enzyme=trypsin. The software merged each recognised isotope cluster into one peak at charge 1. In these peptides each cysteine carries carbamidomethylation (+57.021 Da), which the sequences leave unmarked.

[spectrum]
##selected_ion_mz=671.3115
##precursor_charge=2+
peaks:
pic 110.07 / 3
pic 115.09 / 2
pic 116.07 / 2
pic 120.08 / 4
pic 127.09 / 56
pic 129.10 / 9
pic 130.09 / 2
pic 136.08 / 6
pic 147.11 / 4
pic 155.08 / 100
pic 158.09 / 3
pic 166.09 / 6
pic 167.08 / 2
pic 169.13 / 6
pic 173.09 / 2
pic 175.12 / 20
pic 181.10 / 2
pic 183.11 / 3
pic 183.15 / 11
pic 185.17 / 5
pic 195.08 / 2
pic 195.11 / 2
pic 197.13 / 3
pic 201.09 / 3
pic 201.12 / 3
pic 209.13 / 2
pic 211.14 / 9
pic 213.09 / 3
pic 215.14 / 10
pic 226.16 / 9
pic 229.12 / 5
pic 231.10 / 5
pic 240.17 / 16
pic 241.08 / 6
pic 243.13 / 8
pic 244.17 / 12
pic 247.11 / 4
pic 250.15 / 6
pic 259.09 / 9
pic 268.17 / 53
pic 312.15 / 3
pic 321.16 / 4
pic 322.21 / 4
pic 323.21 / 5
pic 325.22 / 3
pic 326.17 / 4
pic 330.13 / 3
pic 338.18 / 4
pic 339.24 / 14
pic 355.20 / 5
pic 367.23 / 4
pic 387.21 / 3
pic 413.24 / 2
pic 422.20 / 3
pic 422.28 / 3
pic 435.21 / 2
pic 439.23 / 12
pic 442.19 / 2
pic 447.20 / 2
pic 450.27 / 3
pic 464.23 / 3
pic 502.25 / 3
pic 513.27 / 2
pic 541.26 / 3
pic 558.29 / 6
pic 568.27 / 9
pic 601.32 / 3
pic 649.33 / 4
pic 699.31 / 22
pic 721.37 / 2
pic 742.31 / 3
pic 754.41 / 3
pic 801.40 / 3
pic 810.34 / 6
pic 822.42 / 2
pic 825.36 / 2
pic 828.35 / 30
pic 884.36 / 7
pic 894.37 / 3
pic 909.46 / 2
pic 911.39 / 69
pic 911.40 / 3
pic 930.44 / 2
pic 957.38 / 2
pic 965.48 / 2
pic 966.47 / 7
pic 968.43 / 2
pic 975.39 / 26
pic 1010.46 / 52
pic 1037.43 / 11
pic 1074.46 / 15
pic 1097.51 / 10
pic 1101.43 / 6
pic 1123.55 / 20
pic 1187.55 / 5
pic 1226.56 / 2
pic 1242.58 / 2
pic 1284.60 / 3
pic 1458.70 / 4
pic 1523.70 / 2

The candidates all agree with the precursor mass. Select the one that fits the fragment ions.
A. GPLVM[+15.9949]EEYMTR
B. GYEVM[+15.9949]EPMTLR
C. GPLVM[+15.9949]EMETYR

C. The b and y ions that match come to 10 for A, 2 for B and 13 for C.

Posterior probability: 99%
Ions assigned: 175.12 [y1]; 338.18 [y2]; 439.23 [y3]; 568.27 [y4]; 699.31 [y5]; 828.35 [y6]; 975.39 [y7]; 1074.46 [y8]; 1187.55 [y9]; 1284.60 [y10]; 155.08 [b2]; 268.17 [b3]; 367.23 [b4]; 158.09 [y1-NH3]; 321.16 [y2-NH3]; 422.20 [y3-NH3]; 810.34 [y6-H2O]; 911.39 [y7-CH4SO]; 957.38 [y7-H2O]; 1010.46 [y8-CH4SO]; 1123.55 [y9-CH4SO]; 250.15 [b3-H2O]; 450.27 [b5-CH4SO]; 127.09 [a2]; 240.17 [a3]; 339.24 [a4]; 183.15 [int. PL-CO]; 211.14 [int. PL]; 213.09 [int. ET-H2O]; 231.10 [int. ET]; 247.11 [int. VM[+15.9949]]; 136.08 [immonium Y]